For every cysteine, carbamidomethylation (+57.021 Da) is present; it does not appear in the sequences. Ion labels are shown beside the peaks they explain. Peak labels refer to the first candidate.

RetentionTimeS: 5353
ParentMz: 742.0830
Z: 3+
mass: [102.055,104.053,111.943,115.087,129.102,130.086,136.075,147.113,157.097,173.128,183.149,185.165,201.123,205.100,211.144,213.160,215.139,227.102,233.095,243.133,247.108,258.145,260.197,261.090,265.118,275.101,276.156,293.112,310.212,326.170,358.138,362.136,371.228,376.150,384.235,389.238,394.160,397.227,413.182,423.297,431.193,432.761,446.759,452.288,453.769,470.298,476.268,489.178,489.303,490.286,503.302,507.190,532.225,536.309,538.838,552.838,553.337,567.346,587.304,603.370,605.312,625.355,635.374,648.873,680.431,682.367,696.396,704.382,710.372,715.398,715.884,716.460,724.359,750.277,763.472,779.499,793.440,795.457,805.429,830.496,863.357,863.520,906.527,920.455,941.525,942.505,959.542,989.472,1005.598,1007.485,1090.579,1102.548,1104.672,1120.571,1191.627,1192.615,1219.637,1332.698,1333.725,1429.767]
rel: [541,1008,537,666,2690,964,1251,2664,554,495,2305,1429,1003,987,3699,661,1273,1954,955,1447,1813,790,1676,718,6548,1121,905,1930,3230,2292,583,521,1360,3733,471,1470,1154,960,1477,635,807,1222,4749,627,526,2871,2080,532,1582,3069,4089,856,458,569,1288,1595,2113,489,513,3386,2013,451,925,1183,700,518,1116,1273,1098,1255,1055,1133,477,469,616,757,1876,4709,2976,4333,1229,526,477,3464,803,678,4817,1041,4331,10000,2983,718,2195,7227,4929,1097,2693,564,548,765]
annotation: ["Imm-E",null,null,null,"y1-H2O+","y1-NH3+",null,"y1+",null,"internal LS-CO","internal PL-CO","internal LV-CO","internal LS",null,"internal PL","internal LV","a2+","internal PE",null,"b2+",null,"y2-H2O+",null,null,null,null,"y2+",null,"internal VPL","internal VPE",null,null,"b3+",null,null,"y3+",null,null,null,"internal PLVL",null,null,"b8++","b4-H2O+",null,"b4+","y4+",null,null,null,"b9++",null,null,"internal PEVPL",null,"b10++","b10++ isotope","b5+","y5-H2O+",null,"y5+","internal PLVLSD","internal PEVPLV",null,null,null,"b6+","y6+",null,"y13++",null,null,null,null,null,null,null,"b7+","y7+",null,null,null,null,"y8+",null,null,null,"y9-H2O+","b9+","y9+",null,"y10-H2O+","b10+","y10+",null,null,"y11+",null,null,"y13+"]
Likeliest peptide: IEKVPEVPLVLSDTVESIEK
Probability correct: 99%
Mass error: +1.0 ppm | Explained intensity: 57% | Backbone bonds with an ion: 18 of 19 | Protein match: Large ribosomal subunit protein uL4 C-terminal domain-containing protein (AXG93_2779s1090, A0A176W4M1) | Organism: Marchantia polymorpha | Observed mass: 2223.227 Da | Residues the ladder does not order: I1-E2

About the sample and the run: Sample from Marchantia polymorpha. Sample details: run type: fraction series; material: thallus with rhizoids; pooled conditions: Tak-1, Tak-2, Mpfer-1, Mpmri-1; extract: strong cation exchange fractionation; fraction: SCX fraction 6. Digestion was done with trypsin. Spectra from Q Exactive Plus, fragmentation method HCD.